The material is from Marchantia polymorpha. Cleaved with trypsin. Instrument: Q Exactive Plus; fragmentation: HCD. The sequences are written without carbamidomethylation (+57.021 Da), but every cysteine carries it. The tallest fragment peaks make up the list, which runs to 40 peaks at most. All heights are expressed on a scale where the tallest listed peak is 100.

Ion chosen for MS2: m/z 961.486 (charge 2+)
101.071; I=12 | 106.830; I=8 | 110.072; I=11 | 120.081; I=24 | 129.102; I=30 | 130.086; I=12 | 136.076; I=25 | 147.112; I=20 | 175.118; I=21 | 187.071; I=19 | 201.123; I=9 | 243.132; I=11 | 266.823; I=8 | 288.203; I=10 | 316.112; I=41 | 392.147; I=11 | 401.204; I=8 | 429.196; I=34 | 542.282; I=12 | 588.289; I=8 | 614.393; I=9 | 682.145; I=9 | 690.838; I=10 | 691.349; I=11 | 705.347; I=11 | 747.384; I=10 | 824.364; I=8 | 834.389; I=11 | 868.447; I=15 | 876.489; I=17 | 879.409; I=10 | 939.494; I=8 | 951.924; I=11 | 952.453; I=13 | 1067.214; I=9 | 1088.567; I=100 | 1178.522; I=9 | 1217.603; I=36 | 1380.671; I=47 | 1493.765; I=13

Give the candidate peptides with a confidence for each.
GEELLYEPDFDRTPLK
Estimated confidence: strong, 90%

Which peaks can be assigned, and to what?
147.11 (y1), 614.39 (y5), 876.49 (y7), 1088.57 (y9), 1217.60 (y10), 1380.67 (y11), 690.84 (y11^2), 1493.77 (y12), 747.38 (y12^2), 868.45 (y14^2), 187.07 (b2), 316.11 (b3), 429.20 (b4), 542.28 (b5), 705.35 (b6), 834.39 (b7), 129.10 (y1-H2O), 130.09 (y1-NH3), 879.41 (b15-H2O^2), 401.20 (a4), 243.13 (int. EL), 120.08 (Imm-F), 136.08 (Imm-Y)

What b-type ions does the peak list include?
b2, b3, b4, b5, b6 and b7.

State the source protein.
Uncharacterized protein (AXG93_2587s1150, A0A176WQK5), residues 189 to 204.

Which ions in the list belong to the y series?
y1, y5, y7, y9, y10, y11, y12 and y14.

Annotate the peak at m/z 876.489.
The peak at m/z 876.489 is the ion y7, which here means the last 7 residues (FDRTPLK), charge 1+.